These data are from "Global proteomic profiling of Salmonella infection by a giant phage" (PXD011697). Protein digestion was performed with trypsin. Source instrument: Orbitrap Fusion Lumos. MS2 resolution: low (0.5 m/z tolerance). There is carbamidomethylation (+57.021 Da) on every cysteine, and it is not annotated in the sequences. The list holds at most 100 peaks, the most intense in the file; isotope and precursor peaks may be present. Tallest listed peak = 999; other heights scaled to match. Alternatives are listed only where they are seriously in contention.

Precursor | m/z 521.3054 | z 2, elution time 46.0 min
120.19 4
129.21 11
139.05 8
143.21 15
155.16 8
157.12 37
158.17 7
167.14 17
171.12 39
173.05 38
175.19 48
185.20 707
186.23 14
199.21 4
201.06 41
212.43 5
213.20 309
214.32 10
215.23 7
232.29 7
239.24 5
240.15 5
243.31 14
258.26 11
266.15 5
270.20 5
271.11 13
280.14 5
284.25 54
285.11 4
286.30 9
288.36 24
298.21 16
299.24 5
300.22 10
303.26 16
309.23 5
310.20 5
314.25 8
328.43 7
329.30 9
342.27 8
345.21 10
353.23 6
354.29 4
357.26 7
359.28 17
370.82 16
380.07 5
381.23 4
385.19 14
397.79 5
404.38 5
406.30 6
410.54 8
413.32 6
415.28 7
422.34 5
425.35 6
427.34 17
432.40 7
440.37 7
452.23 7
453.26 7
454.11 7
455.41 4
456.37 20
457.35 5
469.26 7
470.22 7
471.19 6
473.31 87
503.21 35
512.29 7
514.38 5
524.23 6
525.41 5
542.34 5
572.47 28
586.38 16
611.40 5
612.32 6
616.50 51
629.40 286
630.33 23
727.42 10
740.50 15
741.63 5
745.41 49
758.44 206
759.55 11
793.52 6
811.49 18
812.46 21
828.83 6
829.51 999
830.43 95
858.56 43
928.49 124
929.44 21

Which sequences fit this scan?
IVAEGVNALR - high

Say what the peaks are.
829.51  y8
185.20  a2
213.20  b2
629.40  y6
758.44  y7
928.49  y9
830.43  y8 M+1
473.31  y4
284.25  b3
175.19  y1
157.12  y1-18
572.47  y5
288.36  y2
630.33  y6 M+1
812.46  y8-17
929.44  y9 M+1
759.55  y7 M+1